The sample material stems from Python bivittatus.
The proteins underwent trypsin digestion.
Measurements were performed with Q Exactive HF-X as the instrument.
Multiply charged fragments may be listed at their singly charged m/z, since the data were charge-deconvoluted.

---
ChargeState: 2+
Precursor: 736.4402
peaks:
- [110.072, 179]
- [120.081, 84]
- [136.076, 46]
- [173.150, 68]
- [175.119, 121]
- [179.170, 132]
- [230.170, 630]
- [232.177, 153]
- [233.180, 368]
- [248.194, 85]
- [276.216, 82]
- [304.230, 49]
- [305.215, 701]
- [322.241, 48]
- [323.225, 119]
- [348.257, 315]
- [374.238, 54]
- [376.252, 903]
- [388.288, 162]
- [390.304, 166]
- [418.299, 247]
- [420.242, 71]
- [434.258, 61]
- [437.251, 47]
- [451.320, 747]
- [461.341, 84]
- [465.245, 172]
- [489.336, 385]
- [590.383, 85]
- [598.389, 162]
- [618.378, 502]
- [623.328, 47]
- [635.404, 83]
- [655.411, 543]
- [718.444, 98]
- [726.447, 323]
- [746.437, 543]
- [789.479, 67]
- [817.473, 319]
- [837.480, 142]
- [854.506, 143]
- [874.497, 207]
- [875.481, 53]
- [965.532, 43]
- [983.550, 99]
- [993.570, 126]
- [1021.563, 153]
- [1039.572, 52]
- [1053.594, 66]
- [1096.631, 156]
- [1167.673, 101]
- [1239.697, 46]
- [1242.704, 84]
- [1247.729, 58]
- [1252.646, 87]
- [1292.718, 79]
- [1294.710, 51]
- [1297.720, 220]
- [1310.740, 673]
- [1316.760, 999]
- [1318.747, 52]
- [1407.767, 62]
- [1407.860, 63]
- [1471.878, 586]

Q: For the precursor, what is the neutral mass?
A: 1470.866 Da [(m/z − 1.00728) × 2].

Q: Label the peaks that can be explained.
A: 120.081 Imm-F, 305.215 cleaved tag, 348.257 a1, 376.252 b1, 451.320 y1, 461.341 a2, 489.336 b2, 590.383 a3, 598.389 y2, 618.378 b3, 655.411 y3, 718.444 a4, 726.447 y4, 746.437 b4, 789.479 a5, 817.473 b5, 837.480 y5-NH3, 854.506 y5, 874.497 b6, 965.532 y6-H2O, 983.550 y6, 993.570 a7, 1021.563 b7, 1096.631 y7, 1471.878 precursor

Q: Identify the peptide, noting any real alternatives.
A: [+304.2071]-ALEQAGFK[+304.2071]
Confidence: confident

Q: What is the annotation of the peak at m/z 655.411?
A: m/z 655.411 is identified as y3, representing the last 3 residues (GFK), charge 1+.

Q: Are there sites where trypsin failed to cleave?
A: No missed sites.

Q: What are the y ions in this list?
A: y1, y2, y3, y4, y5, y6 and y7.